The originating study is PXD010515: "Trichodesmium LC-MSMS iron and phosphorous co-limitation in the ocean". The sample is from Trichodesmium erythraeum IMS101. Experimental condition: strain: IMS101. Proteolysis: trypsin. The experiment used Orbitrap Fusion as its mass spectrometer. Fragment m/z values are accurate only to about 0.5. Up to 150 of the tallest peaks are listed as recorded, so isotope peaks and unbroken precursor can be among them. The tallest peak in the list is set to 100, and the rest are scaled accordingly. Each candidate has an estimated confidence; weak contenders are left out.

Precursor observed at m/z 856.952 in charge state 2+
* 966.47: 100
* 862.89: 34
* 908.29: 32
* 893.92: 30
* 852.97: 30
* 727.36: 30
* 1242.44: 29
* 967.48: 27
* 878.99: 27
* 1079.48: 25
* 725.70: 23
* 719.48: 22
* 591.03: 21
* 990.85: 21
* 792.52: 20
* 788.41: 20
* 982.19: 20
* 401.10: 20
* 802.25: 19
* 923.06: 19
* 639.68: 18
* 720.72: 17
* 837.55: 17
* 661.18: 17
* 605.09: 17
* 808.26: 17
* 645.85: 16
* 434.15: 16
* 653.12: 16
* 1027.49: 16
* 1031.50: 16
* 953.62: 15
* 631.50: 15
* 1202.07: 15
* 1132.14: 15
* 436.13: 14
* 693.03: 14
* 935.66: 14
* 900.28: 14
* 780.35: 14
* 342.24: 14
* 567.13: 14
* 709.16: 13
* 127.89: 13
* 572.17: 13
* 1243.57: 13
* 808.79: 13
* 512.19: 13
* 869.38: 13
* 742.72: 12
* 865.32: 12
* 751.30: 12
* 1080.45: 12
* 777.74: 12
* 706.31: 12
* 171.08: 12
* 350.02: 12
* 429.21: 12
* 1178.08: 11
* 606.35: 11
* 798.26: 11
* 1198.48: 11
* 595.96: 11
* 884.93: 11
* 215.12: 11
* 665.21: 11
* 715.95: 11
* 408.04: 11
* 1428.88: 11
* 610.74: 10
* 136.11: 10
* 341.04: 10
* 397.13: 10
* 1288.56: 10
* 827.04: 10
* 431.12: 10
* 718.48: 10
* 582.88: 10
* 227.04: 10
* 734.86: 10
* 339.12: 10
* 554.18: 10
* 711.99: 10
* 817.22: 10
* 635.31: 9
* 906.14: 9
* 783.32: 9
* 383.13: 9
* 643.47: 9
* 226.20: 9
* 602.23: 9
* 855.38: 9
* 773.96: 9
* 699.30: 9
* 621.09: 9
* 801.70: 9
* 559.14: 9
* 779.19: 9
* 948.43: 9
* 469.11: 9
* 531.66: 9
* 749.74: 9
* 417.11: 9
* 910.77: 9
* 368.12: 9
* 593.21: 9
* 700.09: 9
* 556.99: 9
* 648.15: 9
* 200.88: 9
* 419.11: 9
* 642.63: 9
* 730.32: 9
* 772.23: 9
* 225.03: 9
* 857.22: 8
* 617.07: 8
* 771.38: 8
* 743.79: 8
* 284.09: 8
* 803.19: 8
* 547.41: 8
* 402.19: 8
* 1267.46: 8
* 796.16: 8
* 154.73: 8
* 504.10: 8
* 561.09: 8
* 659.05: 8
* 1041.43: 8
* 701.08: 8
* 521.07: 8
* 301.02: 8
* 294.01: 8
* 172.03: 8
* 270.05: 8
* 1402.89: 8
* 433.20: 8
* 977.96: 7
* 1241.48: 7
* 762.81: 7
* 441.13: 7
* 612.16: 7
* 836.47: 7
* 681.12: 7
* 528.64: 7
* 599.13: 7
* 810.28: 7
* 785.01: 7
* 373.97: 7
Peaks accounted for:
| m/z | ion |
|---|---|
| 401.10 | y3 +LLR |
| 727.36 | y7 |
| 798.26 | y8 +A |
| 869.38 | y9 +A |
| 966.47 | y10 +P |
| 1079.48 | y11 +I |
| 1242.44 | y12 +Y |
| 171.08 | b2 +GL |
| 342.24 | b4 +NG |
| 270.05 | y2-H2O |
| 383.13 | y3-H2O |
| 612.16 | y6-H2O |
| 762.81 | y15-H2O^2 |
| 617.07 | b6-NH3 |
| 730.32 | b7-NH3 |
| 136.11 | Y immonium |
| 967.48 | y10 13C |
| 1080.45 | y11 13C |
| 1243.57 | y12 13C |
Plausible peptides:
1) GLNGEYIPAAPGGDLLR - 0.99
Formula: C76H121N21O24
Monoisotopic mass: 1711.8893 Da
Intensity explained: 19%
Protein: magnesium chelatase (Tery_0866, Q117Q2)
Residues: 833-849
Species: Trichodesmium erythraeum
Observed mass: 1711.889 Da
Order not shown by the fragments: G1-L2, N3-G4, P11-D14, L15-R17